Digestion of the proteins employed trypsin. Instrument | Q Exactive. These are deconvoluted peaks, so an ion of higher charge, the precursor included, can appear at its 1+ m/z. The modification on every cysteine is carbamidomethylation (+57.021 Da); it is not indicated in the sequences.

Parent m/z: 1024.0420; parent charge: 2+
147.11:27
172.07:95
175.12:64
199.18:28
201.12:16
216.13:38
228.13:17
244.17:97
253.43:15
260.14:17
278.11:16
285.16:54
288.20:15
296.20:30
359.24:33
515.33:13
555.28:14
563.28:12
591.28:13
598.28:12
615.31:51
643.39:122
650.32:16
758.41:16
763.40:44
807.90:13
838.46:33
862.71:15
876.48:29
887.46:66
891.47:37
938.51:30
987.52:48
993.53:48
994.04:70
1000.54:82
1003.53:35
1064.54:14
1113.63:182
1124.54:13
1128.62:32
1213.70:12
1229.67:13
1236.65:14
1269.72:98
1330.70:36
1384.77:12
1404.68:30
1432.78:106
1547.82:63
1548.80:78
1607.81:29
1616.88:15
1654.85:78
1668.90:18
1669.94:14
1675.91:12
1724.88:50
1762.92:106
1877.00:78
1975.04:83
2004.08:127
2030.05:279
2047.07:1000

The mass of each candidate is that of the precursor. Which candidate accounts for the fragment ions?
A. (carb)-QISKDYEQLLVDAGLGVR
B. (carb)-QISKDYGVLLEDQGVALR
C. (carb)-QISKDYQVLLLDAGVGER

Which one? B, (carb)-QISKDYGVLLEDQGVALR.

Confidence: highly likely
Fragment assignments:
| m/z | ion |
|---|---|
| 172.07 | b1 |
| 175.12 | y1 |
| 228.13 | internal GVA |
| 285.16 | b2 |
| 288.20 | y2 |
| 359.24 | y3 |
| 515.33 | y5 |
| 598.28 | b5-17 |
| 615.31 | b5 |
| 643.39 | y6 |
| 758.41 | y7 |
| 838.46 | y15^2+ |
| 887.46 | y8 |
| 938.51 | y17^2+ |
| 1000.54 | y9 |
| 1113.63 | y10 |
| 1269.72 | y12 |
| 1404.68 | b12 |
| 1432.78 | y13 |
| 1547.82 | y14 |
| 1675.91 | y15 |
| 1762.92 | y16 |